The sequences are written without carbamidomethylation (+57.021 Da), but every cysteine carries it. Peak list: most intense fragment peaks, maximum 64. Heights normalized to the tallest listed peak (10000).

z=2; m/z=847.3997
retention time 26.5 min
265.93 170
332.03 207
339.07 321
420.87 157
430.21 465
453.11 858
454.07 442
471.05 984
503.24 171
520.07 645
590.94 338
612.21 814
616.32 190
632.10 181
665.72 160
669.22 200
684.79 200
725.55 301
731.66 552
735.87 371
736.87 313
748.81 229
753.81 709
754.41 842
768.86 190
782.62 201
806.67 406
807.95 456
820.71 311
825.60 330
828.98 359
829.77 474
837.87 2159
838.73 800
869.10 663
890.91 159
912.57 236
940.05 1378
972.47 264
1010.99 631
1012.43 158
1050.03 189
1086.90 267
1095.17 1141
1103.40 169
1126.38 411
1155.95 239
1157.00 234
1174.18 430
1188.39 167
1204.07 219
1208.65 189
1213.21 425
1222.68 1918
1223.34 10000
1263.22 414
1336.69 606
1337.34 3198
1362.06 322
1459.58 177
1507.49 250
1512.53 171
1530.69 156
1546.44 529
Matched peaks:
  332.03 y3
  520.07 y5
  590.94 y6
  869.10 y8
  1126.38 y11
  1223.34 y12
  612.21 y12^2+
  1337.34 y13
  725.55 y14^2+
  1507.49 y15
  471.05 b5
  1174.18 b12
  339.07 b4-H2O
  453.11 b5-H2O
  1213.21 b13-H2O
  754.41 y15^2+ or y7
  940.05 y9 or b10
Top hit: SVGLNPDAADYAGMNAK
Confidence: 0.99
Formula: C71H112N20O26S; Calculated mass: 1692.7777 Da; Precursor mass error: +4.2 ppm; Cleavages seen: 9 of 16; Species: Trichococcus patagoniensis

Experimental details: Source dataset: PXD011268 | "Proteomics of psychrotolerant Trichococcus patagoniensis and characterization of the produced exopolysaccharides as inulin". This sample is of Trichococcus patagoniensis origin. Sample conditions: strain: DSM 18806T; material: cells; treatment: growth at 30 °C; extract: French press lysate, in-gel tryptic digest; fraction: gel slice c. The proteins were cleaved with trypsin. MS2 spectra: CID, acquired on LTQ Orbitrap. Low-resolution MS/MS; allow 0.5 m/z on fragment masses.